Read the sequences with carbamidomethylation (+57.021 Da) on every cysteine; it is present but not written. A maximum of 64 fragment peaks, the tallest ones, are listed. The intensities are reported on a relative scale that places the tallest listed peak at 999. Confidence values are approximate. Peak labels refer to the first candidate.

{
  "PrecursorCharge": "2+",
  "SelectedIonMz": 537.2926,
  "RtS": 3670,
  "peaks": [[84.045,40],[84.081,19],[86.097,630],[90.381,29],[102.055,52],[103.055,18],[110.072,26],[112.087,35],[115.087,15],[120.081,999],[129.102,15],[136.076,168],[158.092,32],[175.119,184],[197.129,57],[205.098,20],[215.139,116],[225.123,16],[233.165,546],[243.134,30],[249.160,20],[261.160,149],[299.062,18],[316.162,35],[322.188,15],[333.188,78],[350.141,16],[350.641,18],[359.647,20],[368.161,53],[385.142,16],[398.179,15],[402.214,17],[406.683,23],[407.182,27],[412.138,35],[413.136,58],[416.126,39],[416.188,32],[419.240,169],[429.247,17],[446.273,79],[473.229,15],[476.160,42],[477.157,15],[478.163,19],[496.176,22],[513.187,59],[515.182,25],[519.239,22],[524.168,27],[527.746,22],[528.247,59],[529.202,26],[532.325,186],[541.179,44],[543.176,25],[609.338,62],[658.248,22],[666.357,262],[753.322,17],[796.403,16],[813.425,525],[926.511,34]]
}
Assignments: 175.119 [y1 +R], 333.188 [y3 +GT], 446.273 [y4 +L], 609.338 [y5 +Y], 666.357 [y6 +G], 813.425 [y7 +F], 926.511 [y8 +L], 261.160 [b2 +FL], 158.092 [y1-17], 316.162 [y3-17], 429.247 [y4-17], 796.403 [y7-17], 233.165 [a2], 205.098 [internal FG], 368.161 [internal FGY], 86.097 [immonium L/I], 112.087 [immonium R-17], 120.081 [immonium F], 136.076 [immonium Y]
Possible peptides:
1. FLFGYLGTR (almost certain, 99%)
Mods: none | Matched intensity: 71% | Bonds covered: 7 of 8 | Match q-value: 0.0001 | Observed mass: 1072.571 Da

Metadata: Digestion protease: trypsin. The spectra were recorded with HCD fragmentation.